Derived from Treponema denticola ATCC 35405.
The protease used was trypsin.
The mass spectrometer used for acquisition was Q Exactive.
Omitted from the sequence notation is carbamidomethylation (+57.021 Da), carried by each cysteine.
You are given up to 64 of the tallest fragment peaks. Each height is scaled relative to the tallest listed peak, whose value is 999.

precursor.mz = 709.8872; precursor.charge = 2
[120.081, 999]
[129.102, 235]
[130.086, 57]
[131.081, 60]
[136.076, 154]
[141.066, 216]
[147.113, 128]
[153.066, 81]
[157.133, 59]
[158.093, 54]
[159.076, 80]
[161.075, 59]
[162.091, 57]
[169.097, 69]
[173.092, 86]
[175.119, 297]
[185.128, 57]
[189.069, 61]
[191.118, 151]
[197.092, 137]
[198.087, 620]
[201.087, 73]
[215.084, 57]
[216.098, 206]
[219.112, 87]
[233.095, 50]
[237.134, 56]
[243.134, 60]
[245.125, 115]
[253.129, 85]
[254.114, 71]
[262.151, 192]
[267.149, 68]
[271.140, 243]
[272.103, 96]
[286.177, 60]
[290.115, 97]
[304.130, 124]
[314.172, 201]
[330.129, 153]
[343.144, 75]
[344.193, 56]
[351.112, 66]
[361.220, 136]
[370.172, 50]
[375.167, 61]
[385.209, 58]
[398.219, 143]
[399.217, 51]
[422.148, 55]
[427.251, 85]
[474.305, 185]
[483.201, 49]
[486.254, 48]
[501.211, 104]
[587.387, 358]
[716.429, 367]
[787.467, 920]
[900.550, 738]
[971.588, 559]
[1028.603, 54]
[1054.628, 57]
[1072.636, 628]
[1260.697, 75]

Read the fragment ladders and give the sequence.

In neutral form, the 2+ precursor at m/z 709.8872 has a mass of 1417.760 Da.

y ions read from the C-terminal end; the starting point is water plus a proton (19.018):
y1 175.119: +156.101 = R
y2 262.151: +87.032 = S
y3 361.220: +99.069 = V
y4 474.305: +113.085 = L/I
y5 587.387: +113.082 = L/I
y6 716.429: +129.042 = E
y7 787.467: +71.038 = A
y8 900.550: +113.083 = L/I
y9 971.588: +71.038 = A
y10 1072.636: +101.048 = T
y12 1260.697: +188.061 = a gap, perhaps G + M, or S + T
From the last y ion to the whole peptide (MH+): 158.07 = a gap, perhaps A + S, or G + T

b series, read from the N-terminus, starting from a proton (1.007):
b2 159.076: +158.069 = a gap, perhaps A + S, or G + T
b3 216.098: +57.022 = G

Across the two ladders, b 216.098 to the complement of y 1072.636: 131.04 = M

Combined: [gap 158.069]GMTALAELLVSR. These steps give only the mass of each gap. Mass does not tell L from I, so L stands for either.

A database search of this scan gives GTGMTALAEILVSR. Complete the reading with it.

GT accounts for the 158.069 gap (calc. 158.069).
Calculated mass 1417.760 Da; observed 1417.760 Da.

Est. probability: 99%
Explained peaks: y7 = 787.467, y8 = 900.550, y10 = 1072.636, b3-H2O = 198.087, y9 = 971.588, y6 = 716.429, y5 = 587.387, y1 = 175.119, b2-H2O = 141.066, b3 = 216.098, internal LAE = 314.172, y2 = 262.151, y4 = 474.305, y3 = 361.220, internal MTA = 304.130, y2-NH3 = 245.125, b6-H2O = 501.211, internal TGM = 290.115, internal TA = 173.092, b2 = 159.076, y12 = 1260.697, internal AE = 201.087, internal GM = 189.069, internal EI = 243.134, a2 = 131.081, internal TAL = 286.177, internal GM-CO = 161.075, internal AL-CO = 157.133, internal ALAE = 385.209, internal MT-H2O = 215.084, internal AL = 185.128, y10-H2O = 1054.628, y3-NH3 = 344.193, y1-NH3 = 158.093, internal MT = 233.095